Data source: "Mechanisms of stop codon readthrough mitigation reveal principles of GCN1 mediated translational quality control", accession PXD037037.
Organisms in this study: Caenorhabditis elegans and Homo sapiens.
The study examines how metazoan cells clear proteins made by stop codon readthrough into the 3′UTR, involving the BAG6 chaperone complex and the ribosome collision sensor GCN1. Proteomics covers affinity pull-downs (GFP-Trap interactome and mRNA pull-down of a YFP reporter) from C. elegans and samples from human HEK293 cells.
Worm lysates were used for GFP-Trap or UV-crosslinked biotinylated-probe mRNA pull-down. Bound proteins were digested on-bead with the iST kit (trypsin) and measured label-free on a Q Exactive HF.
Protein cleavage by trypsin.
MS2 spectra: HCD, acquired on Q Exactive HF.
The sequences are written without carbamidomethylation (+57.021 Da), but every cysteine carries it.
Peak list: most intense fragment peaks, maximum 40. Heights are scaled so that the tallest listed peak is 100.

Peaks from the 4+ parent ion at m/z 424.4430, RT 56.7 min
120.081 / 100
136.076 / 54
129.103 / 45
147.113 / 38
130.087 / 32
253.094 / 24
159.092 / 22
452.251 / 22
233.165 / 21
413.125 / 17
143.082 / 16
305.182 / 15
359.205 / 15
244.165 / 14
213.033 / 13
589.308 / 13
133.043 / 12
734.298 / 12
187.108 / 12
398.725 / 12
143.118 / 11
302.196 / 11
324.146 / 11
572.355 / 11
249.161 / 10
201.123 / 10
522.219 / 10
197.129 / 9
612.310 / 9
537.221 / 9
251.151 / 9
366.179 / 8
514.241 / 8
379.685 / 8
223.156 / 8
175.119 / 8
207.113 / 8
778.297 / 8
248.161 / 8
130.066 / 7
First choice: AACDHIHDWHFGTK, 0.99
PTMs: only the fixed ones
Calculated monoisotopic mass: 1693.7420 Da
Matched intensity: 60%
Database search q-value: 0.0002
Organism: Caenorhabditis elegans
Identified fragments: 147.113 = y1; 248.161 = y2; 305.182 = y3; 452.251 = y4; 589.308 = y5; 514.241 = y8++; 143.082 = b2; 129.103 = y1-H2O; 130.087 = y1-NH3; 379.685 = y6-NH3++; 223.156 = internal HI-CO; 251.151 = internal HI; 253.094 = internal DH; 324.146 = internal WH; 366.179 = internal DHI; 413.125 = internal CDH; 120.081 = immonium F; 133.043 = immonium C(cam); 159.092 = immonium W